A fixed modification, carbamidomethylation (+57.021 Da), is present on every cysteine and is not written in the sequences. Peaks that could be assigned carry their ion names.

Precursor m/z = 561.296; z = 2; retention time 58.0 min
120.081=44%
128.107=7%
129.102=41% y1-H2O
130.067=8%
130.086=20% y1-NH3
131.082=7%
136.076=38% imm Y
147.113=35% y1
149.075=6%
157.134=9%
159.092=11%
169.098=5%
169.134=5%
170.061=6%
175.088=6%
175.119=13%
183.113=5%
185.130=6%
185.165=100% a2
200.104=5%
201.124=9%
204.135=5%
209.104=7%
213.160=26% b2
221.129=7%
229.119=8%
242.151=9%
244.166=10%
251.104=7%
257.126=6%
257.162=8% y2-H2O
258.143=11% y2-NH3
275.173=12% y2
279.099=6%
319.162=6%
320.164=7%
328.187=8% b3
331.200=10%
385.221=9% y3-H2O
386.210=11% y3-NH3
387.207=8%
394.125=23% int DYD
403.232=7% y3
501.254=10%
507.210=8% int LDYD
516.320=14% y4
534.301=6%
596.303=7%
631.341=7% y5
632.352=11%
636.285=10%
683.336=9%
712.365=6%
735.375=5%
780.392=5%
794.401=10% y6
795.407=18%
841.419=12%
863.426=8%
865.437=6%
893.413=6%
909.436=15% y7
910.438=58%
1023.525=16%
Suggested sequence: VLDYDLQQK (0.99)
Modifications: none; Calculated mass: 1120.5764 Da; Source protein: Inositol-3-phosphate synthase (101745369, A0A8R1WFZ9); Location: 156-164

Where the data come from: Source species: Bombyx mori. Sample conditions: material: whole animal; time: egg, freshly laid (white); stage: egg. Protease for the digest: trypsin. Fragmentation: HCD; instrument: Orbitrap Exploris 480.